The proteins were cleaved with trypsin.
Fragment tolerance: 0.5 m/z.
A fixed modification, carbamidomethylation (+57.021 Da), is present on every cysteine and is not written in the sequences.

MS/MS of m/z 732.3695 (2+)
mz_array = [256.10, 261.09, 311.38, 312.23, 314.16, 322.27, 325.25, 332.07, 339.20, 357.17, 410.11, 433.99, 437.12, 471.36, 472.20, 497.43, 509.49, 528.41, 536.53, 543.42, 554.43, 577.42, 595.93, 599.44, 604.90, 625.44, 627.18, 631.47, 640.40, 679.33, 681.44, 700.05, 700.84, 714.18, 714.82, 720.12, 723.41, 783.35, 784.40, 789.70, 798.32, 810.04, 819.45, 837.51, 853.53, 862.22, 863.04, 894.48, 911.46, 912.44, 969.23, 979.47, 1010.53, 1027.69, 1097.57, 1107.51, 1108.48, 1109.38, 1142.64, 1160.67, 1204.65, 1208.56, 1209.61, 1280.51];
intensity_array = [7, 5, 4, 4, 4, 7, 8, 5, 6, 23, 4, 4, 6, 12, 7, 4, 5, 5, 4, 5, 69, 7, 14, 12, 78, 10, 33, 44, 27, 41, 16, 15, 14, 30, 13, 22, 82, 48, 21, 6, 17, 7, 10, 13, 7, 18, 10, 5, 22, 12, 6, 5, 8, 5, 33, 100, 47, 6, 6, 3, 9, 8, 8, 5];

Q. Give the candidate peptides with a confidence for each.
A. AIATPVQGVW(kyn)DM(ox)R
Estimated probability: 90%

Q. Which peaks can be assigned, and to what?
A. {"322.27": "y2", "437.12": "y3", "627.18": "y4", "783.35": "y6", "911.46": "y7", "1107.51": "y9", "554.43": "y9^2+", "1208.56": "y10", "604.90": "y10^2+", "640.40": "y11^2+", "256.10": "b3", "357.17": "b4", "681.44": "b7", "837.51": "b9", "1027.69": "b10", "1142.64": "b11", "894.48": "y7-17", "595.93": "y10-18^2+", "631.47": "y11-18^2+", "339.20": "b4-18", "819.45": "b9-18", "723.41": "precursor-18^2+", "784.40": "y6 13C", "912.44": "y7 13C", "1108.48": "y9 13C"}

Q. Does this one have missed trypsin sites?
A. It has none.

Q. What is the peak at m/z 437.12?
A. The ion observed at m/z 437.12 is y3. It represents the last 3 residues (DMR), charge 1+.

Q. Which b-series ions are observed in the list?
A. b3, b4, b7, b9, b10 and b11.